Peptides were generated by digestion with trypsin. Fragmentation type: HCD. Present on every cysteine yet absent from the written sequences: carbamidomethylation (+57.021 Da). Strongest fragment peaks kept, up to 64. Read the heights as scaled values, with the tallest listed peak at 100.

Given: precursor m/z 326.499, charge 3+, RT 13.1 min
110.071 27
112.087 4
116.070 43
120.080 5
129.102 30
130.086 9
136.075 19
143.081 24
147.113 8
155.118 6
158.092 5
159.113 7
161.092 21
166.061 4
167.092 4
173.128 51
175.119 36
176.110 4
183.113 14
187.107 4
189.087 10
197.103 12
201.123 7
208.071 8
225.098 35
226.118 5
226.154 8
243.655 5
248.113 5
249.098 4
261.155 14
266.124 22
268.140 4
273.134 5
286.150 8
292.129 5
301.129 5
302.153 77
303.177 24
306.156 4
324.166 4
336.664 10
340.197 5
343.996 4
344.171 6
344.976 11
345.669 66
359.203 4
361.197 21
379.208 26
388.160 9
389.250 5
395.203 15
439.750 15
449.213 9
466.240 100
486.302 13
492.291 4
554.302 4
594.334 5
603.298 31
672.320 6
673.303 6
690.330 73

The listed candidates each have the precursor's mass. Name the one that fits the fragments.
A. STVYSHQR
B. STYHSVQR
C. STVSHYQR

Option C. Matching b and y ions: 6 for A, 4 for B and 9 for C.

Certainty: high
Peak annotations: 175.119 [y1], 303.177 [y2], 466.240 [y3], 603.298 [y4], 302.153 [y4^2+], 690.330 [y5], 345.669 [y5^2+], 395.203 [y6^2+], 189.087 [b2], 158.092 [y1-17], 286.150 [y2-17], 449.213 [y3-17], 672.320 [y5-18], 673.303 [y5-17], 336.664 [y5-18^2+], 161.092 [a2], 159.113 [internal VS-28], 173.128 [internal TV-28], 183.113 [internal TV-18], 187.107 [internal VS], 197.103 [internal SH-28], 201.123 [internal TV], 225.098 [internal SH], 273.134 [internal HY-28], 292.129 [internal YQ], 301.129 [internal HY], 306.156 [internal VSH-18], 324.166 [internal VSH], 388.160 [internal SHY], 110.071 [Imm-H], 112.087 [Imm-R-17], 136.075 [Imm-Y]